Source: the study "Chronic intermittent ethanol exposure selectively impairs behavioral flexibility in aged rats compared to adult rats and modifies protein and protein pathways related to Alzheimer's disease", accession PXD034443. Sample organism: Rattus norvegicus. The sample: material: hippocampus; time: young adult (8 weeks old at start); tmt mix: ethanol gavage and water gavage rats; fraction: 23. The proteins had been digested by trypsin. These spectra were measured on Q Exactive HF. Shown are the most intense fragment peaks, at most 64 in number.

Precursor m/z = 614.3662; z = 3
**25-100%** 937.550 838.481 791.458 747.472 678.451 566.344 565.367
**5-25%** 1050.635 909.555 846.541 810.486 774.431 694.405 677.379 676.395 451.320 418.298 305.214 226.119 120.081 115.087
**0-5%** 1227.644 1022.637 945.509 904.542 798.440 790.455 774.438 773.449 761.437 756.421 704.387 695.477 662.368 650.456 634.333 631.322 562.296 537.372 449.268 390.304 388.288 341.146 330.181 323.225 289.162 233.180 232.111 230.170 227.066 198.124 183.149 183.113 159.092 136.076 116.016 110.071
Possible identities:
* [TMTpro]-LFLC[Carbamidomethyl]VLPQDK[TMTpro] (99%)
PTMs: a TMTpro tag on the N-terminus, carbamidomethylation on C4 and a TMTpro tag on K10; Formula: C73[13C]14H143N15[15N]4O21S; Mass error: -0.5 ppm; Intensity explained: 78%; Backbone bonds with an ion: 9 of 9; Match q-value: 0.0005; Order taken from the database: none
Peak assignments: 120.081 imm(F); 198.124 internal-PQ-28; 226.119 internal-PQ; 305.214 whole tag; 341.146 internal-PQD; 390.304 a1; 418.298 b1; 451.320 y1; 537.372 a2; 565.367 b2; 566.344 y2; 650.456 a3; 676.395 y3-18; 677.379 y3-17; 678.451 b3; 694.405 y3; 773.449 y4-18; 774.431 y4-17; 791.458 y4; 810.486 a4; 838.481 b4; 904.542 y5; 909.555 a5; 937.550 b5; 1022.637 a6; 1050.635 b6